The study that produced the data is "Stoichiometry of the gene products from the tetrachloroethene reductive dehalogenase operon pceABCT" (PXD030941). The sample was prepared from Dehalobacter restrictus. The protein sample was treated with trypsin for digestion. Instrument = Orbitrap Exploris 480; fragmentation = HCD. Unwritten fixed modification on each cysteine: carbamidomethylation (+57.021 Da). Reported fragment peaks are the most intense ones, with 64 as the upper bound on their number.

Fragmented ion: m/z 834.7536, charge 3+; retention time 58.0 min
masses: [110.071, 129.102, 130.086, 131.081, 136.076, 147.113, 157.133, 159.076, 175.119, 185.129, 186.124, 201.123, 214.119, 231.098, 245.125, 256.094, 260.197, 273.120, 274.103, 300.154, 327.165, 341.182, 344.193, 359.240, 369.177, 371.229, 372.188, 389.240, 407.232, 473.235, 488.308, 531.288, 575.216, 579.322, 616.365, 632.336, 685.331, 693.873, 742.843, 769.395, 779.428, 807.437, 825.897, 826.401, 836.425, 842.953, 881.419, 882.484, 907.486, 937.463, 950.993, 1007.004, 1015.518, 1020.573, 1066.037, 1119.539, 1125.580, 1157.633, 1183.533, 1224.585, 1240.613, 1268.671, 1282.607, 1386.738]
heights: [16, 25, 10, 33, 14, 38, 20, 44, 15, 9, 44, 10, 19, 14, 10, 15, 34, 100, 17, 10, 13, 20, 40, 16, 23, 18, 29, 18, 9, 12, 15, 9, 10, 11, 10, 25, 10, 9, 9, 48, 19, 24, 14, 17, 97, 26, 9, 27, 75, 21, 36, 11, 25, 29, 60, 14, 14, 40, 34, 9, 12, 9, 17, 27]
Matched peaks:
  147.113 y1 +K
  260.197 y2 +I
  389.240 y3 +E
  488.308 y4 +V
  616.365 y5 +Q
  779.428 y6 +Y
  907.486 y8 +GA
  1020.573 y9 +I
  1157.633 y10 +H
  579.322 y10²⁺
  1386.738 y12 +TQ
  693.873 y12²⁺
  807.437 y15²⁺ +GGI
  842.953 y16²⁺ +A
  950.993 y18²⁺ +SE
  1015.518 y19²⁺ +E
  1066.037 y20²⁺ +T
  159.076 b2 +SA
  273.120 b3 +N
  372.188 b4 +V
  473.235 b5 +T
  129.102 y1-H2O
  130.086 y1-NH3
  371.229 y3-H2O
  1268.671 y11-NH3
  1007.004 y19-NH3²⁺
  256.094 b3-NH3
  131.081 a2
  245.125 a3
  344.193 a4
  186.124 NV-CO internal
  201.123 VT internal
  214.119 NV internal
  231.098 TE internal
  110.071 imm H
  136.076 imm Y
Match: SANVTESEAGGITQHIGAYQVEIK
Estimated confidence: near certain
Other contenders: none in contention
Theoretical neutral mass: 2501.2398 Da | Precursor mass error: -0.3 ppm | Share of listed intensity explained: 64% | Bond coverage: 17 of 23 | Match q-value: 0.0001 | Protein: Translation initiation factor IF-2 (infB, A0A857DH42) | Protein positions: 570-593 | Protein's organism: Dehalobacter restrictus | Residues whose order the peaks leave open: S1-A2, S7-E8, G10-I12, T13-Q14, G17-A18